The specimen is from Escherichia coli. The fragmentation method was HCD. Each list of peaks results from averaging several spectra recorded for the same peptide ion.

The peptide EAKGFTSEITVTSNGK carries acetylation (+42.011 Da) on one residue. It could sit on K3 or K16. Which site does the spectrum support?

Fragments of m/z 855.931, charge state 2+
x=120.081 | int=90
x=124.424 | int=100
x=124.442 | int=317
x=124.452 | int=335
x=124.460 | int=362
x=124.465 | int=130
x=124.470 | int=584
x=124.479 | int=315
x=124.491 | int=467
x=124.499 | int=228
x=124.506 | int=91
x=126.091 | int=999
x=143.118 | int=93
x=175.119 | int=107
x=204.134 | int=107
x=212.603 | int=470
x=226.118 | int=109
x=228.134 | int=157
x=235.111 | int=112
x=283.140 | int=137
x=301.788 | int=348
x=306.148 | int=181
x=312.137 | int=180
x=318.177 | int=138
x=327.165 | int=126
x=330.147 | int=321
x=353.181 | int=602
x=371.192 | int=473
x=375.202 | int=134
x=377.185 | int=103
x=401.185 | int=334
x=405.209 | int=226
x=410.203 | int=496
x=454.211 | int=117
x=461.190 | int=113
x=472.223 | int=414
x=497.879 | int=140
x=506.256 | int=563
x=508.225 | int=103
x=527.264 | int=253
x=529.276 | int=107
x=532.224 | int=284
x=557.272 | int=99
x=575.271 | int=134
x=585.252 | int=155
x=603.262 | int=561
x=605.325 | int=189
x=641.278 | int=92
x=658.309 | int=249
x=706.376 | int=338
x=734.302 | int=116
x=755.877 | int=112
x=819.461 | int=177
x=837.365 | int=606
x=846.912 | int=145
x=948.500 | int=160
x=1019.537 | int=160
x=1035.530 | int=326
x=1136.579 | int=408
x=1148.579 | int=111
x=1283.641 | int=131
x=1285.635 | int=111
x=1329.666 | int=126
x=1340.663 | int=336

The peptide is EAK(+42.01)GFTSEITVTSNGK, with the modification on K3. The ion evidence from b3 at 371.192, y5 at 506.256 and y11 at 1136.579 matches a modified K3 and not a modification on K16.

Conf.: very high
Fragment matches: {"204.134": "y2", "318.177": "y3", "405.209": "y4", "506.256": "y5", "605.325": "y6", "706.376": "y7", "819.461": "y8", "948.500": "y9", "1035.530": "y10", "1136.579": "y11", "1283.641": "y12", "1340.663": "y13", "371.192": "b3", "353.181": "b3-18", "410.203": "b4-18", "557.272": "b5-18", "306.148": "internal GFT", "375.202": "internal K(+42.01)GF", "120.081": "immonium F", "126.091": "immonium K(ac)-17", "143.118": "immonium K(ac)"}